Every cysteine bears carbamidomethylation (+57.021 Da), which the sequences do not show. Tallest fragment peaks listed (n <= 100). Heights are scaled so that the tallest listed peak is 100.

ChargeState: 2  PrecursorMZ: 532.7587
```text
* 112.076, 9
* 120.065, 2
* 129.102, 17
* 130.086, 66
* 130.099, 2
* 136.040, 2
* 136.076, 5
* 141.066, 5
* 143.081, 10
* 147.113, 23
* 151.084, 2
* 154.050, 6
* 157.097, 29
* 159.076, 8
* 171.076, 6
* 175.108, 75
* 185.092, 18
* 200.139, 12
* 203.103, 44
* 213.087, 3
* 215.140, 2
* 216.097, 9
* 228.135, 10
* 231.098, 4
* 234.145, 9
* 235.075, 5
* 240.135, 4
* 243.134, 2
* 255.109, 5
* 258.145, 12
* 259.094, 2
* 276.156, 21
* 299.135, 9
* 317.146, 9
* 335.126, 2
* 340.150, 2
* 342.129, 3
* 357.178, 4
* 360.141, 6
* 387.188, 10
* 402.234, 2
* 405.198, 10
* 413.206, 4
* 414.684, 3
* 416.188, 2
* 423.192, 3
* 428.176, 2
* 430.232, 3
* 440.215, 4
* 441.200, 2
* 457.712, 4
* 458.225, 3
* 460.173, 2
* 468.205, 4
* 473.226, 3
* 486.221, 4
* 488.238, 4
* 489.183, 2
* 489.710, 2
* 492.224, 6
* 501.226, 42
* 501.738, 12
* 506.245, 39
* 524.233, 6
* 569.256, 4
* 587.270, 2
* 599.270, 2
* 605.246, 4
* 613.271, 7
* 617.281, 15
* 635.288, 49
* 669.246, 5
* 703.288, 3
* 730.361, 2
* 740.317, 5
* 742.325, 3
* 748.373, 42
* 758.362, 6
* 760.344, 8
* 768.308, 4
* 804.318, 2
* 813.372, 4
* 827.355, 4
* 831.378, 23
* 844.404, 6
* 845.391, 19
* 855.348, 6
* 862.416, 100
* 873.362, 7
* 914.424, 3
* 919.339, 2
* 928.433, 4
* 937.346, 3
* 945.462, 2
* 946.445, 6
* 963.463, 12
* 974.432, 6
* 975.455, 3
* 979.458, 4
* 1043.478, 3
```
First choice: TTNLETEEK (high, 99%)
Formula: C43H73N11O20 | Calculated mass: 1063.5033 Da | Mass error: -0.5 ppm | Backbone bonds with an ion: 8 of 8 | Neutral mass: 1063.503 Da
Fragment assignments: 862.416 (y7) | 175.108 (a2) | 130.086 (y1-NH3) | 635.288 (y5) | 203.103 (b2) | 748.373 (y6) | 506.245 (y4) | 147.113 (y1) | 276.156 (y2) | 845.391 (y7-NH3) | 185.092 (b2-H2O) | 129.102 (y1-H2O) | 617.281 (y5-H2O) | 963.463 (y8) | 258.145 (y2-H2O) | 200.139 (NL-CO internal) | 387.188 (y3-H2O) | 405.198 (y3) | 228.135 (NL internal) | 216.097 (TN internal) | 317.146 (b3) | 299.135 (b3-H2O) | 844.404 (y7-H2O) | 946.445 (y8-NH3) | 360.141 (ETE internal) | 231.098 (ET internal) | 488.238 (y4-H2O) | 357.178 (NLE internal) | 413.206 (b4-NH3) | 473.226 (y8-H2O²⁺) | 430.232 (b4) | 342.129 (ETE-H2O internal) | 458.225 (TNLE internal) | 213.087 (ET-H2O internal) | 945.462 (y8-H2O) | 489.183 (ETEE internal) | 243.134 (LE internal) | 730.361 (y6-H2O) | 402.234 (a4) | 215.140 (LE-CO internal) | 259.094 (EE internal)

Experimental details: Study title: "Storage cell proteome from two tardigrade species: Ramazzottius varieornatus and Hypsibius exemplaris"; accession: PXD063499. Organisms in this study: Ramazzottius varieornatus and Hypsibius exemplaris. Recorded for this sample: material: storage cells; treatment: starved 48 h. Proteolysis: trypsin. Fragmentation was carried out by HCD, with Orbitrap Exploris 480 as the instrument.